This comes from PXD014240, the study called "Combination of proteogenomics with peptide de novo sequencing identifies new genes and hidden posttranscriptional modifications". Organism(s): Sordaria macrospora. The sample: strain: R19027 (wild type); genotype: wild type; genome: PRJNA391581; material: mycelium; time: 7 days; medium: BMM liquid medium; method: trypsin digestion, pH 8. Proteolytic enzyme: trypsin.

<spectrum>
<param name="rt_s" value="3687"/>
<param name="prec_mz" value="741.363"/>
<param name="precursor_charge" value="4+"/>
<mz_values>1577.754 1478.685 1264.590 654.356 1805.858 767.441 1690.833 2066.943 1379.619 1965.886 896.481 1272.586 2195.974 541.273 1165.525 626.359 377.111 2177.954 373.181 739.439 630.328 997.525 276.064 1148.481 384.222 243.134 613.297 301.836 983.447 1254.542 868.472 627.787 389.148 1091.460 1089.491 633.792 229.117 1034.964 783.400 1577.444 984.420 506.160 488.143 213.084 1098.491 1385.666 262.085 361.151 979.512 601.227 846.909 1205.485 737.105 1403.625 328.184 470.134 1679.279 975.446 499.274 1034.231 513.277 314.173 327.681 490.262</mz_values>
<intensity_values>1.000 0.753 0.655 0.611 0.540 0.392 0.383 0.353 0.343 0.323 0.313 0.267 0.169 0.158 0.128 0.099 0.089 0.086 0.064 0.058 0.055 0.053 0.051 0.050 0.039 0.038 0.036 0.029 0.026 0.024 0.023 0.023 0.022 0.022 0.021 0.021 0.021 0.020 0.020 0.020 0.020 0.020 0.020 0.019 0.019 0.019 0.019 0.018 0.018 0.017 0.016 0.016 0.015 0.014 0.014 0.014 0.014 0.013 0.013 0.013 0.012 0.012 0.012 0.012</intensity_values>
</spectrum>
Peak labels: y14 (1577.754) | y13 (1478.685) | y11 (1264.590) | b6 (654.356) | y16 (1805.858) | b7 (767.441) | y15 (1690.833) | y18 (2066.943) | y12 (1379.619) | y17 (1965.886) | b8 (896.481) | b11 (1272.586) | y19 (2195.974) | b5 (541.273) | y10 (1165.525) | a6 (626.359) | int TC(+57.02)D (377.111) | y19-H2O (2177.954) | b3 (373.181) | y5 (630.328) | b9 (997.525) | int C(+57.02)D (276.064) | y10-NH3 (1148.481) | b7²⁺ (384.222) | int LE (243.134) | y5-NH3 (613.297) | y17²⁺ (983.447) | b11-H2O²⁺ (627.787) | int C(+57.02)DI (389.148) | y9-NH3 (1091.460) | y19-H2O²⁺ (1089.491) | int DI (229.117) | b14-H2O²⁺ (783.400) | y19²⁺ (1098.491) | b12 (1385.666) | int TC(+57.02) (262.085) | b9-H2O (979.512) | precursor-NH3⁴⁺ (737.105) | int DIV (328.184) | b9²⁺ (499.274) | a5 (513.277) | int VVD (314.173) | b6²⁺ (327.681) | b9-H2O²⁺ (490.262)
Best candidate: TRDPALLETC(+57.02)DIVVDVGGEYEPSRDR 98%
Mods: carbamidomethylation on C10; Molecular formula: C124H200N36O46S; Taxon: Sordaria macrospora